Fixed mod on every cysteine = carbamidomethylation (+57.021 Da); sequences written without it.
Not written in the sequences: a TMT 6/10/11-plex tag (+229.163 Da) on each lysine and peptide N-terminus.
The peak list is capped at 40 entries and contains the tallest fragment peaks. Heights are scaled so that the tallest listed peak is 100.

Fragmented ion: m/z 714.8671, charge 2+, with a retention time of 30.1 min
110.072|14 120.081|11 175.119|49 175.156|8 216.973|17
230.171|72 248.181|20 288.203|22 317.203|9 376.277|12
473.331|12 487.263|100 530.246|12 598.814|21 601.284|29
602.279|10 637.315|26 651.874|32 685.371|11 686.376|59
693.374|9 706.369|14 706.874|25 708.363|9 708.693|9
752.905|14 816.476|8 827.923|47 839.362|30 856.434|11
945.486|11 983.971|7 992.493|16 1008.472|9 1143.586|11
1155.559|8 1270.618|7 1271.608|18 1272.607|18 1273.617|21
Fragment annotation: 175.12 -> y1 +R, 317.20 -> b1 +S, 1008.47 -> b7, 1155.56 -> b8 +F, 120.08 -> F immonium, 230.17 -> tag ion
Possible peptides: {"SFQQCAGFVR": 0.90}
Formula: C60[13C]4H98N17[15N]O17S; Explained intensity: 19%; Bonds covered: 4 of 9; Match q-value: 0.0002; Taxon: Rattus norvegicus; Stretches of unproven order: F2-G7

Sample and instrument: The biological source of the sample is Rattus norvegicus. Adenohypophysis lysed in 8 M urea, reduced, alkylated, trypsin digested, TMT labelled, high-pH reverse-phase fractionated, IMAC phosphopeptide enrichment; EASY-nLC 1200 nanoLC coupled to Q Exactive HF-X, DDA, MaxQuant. Peptides were generated by digestion with trypsin. The fragmentation method was HCD.